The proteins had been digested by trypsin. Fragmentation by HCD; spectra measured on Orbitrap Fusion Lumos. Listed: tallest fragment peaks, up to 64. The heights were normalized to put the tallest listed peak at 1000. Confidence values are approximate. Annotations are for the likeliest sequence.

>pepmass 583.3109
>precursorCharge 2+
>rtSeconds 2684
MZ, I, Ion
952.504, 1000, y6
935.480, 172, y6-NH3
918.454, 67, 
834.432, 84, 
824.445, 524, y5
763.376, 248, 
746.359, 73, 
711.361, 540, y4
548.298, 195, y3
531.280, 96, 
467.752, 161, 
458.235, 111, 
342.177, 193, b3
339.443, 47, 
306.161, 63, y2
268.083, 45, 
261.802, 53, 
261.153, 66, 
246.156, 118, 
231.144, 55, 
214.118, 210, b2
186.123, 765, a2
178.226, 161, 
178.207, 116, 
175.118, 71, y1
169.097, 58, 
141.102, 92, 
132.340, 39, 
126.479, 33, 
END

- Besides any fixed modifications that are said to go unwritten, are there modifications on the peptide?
  Yes, record a diglycine remnant of ubiquitin on K6.

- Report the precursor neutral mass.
  Taking the proton mass 1.00728 off the m/z and then multiplying by 2 gives 1164.607 Da.

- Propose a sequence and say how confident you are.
  NVQLYK[GG]MR (prob. 99%)

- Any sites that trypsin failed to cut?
  None present.

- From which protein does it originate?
  Proteasome subunit beta type-2 (PSMB2, P49721), residues 63 to 70.

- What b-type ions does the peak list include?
  b2 and b3.